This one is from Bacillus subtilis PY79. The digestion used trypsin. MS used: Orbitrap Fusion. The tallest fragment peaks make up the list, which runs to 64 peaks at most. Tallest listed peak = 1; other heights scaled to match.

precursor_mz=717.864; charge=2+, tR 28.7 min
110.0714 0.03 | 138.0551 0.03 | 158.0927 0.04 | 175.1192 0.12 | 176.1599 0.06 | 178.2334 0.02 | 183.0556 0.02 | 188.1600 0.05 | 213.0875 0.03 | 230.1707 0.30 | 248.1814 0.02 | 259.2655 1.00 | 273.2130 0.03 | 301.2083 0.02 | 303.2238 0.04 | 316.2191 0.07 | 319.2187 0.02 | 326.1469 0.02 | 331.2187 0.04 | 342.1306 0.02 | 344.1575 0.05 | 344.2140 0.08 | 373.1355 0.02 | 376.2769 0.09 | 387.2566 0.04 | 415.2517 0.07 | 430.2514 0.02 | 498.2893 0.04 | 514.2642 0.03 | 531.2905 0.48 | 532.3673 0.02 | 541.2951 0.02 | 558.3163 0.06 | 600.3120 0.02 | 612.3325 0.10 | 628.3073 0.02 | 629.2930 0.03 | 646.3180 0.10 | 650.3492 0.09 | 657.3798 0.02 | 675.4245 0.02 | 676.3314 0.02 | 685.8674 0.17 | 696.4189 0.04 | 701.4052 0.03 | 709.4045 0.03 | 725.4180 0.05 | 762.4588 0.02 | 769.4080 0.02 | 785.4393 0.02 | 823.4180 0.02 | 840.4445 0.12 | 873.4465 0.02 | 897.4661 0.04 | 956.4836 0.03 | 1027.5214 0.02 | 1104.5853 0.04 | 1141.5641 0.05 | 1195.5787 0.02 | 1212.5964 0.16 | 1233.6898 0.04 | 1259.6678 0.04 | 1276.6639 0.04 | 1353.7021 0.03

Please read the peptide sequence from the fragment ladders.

The neutral mass calculated from the precursor m/z 717.864 and charge 2+ is 1433.713 Da.

The y series is read from the C-terminus and starts from water plus a proton (19.018):
y1 175.1192: +156.1014 = R
y 531.2905: +356.1713 = an open gap
y 646.3180: +115.0275 = D
y 873.4465: +227.1285 = possibly A + R, or L/I + N, or Q + V (order not shown)
Last y ion to MH+: 561.27 = an open gap

b series, read from the N-terminus, starting from a proton (1.007):
b1 344.2140: +343.2067 = N with the terminal +229.16
b2 415.2517: +71.0377 = A
b4 676.3314: +261.0797 = possibly C(+57.02) + T, or M(+15.99) + N (order not shown)

Joining the ladders at b 415.2517 and y 873.4465: 147.03 = M(+15.99)
Joining the ladders at b 676.3314 and y 873.4465: 114.05 = N
Joining the ladders at b 676.3314 and y 646.3180: 113.08 = L/I

These singly charged ions give only part of the sequence: (tmt)-NAM(ox)NLD(356.1713 Da)R. L is written for L/I.

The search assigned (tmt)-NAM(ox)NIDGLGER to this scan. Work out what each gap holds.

- GLGE: calculated 356.170, observed 356.1713
The peptide's calculated mass is 1433.714 Da.

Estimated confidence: 99%
Peak assignments: y1-NH3 158.0927, y1 175.1192, whole tag 230.1707, a1 316.2191, y3-NH3 344.1575, b1 344.2140, a2 387.2566, b2 415.2517, b3-CH4SO 498.2893, y5-NH3 514.2642, y5 531.2905, b4-CH4SO 612.3325, y6-H2O 628.3073, y6-NH3 629.2930, y6 646.3180, b4 676.3314, prec-CH4SO²⁺ 685.8674, b5-CH4SO 725.4180, b6-CH4SO 840.4445, y8 873.4465, b7-CH4SO 897.4661, y9-CH4SO 956.4836, y10-CH4SO 1027.5214